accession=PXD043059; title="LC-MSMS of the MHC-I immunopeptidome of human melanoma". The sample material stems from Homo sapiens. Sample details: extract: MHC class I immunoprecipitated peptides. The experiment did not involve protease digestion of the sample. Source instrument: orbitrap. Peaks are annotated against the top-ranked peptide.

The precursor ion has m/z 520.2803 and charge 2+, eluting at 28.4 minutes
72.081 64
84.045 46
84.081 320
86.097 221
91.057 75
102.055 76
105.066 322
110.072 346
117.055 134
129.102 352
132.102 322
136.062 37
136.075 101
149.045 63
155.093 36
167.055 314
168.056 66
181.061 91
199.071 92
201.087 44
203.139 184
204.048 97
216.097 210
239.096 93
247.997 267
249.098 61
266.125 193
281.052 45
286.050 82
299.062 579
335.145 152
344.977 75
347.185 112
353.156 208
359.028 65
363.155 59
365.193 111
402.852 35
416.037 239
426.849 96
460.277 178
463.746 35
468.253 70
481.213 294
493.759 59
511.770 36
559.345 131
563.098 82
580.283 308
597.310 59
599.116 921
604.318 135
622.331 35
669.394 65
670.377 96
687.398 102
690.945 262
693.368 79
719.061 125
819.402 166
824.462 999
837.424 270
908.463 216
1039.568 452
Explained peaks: 132.102 -> y(1)+, 203.139 -> y(2)+, 460.277 -> y(4)+, 559.345 -> y(5)+, 687.398 -> y(6)+, 824.462 -> y(7)+, 216.097 -> b(2)+, 353.156 -> b(3)+, 481.213 -> b(4)+, 580.283 -> b(5)+, 837.424 -> b(7)+, 908.463 -> b(8)+, 669.394 -> y(6)-H2O+, 670.377 -> y(6)-NH3+, 468.253 -> y(8)-NH3++, 199.071 -> b(2)-NH3+, 335.145 -> b(3)-H2O+, 819.402 -> b(7)-H2O+, 511.770 -> parent-NH3++, 201.087 -> int. EA, 266.125 -> int. QH, 365.193 -> int. HQV, 72.081 -> imm V, 84.045 -> imm E-H2O, 84.081 -> imm K-NH3, 86.097 -> imm L/I, 102.055 -> imm E, 110.072 -> imm H
Best match: SQHQVKEAL
Assignment confidence: 0.99
Precursor mass error: +0.2 ppm
Bond coverage: 6 of 8
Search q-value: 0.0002
Species: Homo sapiens